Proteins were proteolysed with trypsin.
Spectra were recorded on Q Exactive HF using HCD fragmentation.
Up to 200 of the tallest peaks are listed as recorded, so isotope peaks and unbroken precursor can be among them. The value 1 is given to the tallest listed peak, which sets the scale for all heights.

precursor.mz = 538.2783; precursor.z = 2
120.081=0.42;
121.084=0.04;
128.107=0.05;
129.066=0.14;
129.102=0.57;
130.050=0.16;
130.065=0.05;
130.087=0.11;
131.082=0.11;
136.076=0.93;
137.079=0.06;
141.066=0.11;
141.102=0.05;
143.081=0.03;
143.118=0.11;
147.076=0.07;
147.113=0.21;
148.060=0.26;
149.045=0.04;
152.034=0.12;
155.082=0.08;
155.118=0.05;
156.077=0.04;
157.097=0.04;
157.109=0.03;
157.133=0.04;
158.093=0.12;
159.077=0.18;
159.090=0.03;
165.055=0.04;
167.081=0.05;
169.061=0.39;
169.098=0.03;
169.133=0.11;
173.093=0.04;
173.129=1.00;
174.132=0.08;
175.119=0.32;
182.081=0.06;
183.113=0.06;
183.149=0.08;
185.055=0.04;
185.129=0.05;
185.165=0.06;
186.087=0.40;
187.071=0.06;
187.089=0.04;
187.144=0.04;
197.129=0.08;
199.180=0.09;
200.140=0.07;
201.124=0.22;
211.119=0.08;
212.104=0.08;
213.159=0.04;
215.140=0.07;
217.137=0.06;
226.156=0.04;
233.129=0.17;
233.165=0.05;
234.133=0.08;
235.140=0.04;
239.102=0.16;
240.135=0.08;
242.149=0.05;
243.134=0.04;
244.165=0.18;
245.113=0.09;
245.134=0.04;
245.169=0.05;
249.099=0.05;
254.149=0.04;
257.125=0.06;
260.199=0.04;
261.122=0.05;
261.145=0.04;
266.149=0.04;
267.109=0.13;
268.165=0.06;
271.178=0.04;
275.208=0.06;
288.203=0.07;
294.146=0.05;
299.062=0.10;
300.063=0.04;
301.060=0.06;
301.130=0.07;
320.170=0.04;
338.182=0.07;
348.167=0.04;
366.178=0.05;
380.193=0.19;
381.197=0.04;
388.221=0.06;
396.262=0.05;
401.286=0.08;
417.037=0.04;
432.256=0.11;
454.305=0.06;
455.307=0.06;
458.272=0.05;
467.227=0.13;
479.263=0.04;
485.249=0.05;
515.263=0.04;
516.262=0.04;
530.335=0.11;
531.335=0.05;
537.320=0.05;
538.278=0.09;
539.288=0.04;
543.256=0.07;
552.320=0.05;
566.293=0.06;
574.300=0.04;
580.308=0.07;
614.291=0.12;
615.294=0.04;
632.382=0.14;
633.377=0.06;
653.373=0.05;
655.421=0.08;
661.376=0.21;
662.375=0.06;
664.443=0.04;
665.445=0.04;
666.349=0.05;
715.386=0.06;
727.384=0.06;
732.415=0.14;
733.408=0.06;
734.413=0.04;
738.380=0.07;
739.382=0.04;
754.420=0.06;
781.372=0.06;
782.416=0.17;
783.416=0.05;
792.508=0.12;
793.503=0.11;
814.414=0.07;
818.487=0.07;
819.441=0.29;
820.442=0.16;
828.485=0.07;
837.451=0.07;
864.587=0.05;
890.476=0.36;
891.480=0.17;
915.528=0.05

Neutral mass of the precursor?
1074.542 Da, which is the difference m/z − 1.00728 multiplied by 2.

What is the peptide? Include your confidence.
GQASAMELLR
Reliability: highly likely, 90%
Close rivals: none

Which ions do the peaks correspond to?
157.109 [y1-H2O], 158.093 [a2], 169.061 [b2-NH3], 175.119 [y1], 186.087 [b2], 187.089 [b2 isotope], 257.125 [b3], 271.178 [y2-NH3], 288.203 [y2], 401.286 [y3], 530.335 [y4], 531.335 [y4 isotope], 661.376 [y5], 662.375 [y5 isotope], 715.386 [y6-NH3], 732.415 [y6], 819.441 [y7], 820.442 [y7 isotope], 890.476 [y8], 891.480 [y8 isotope]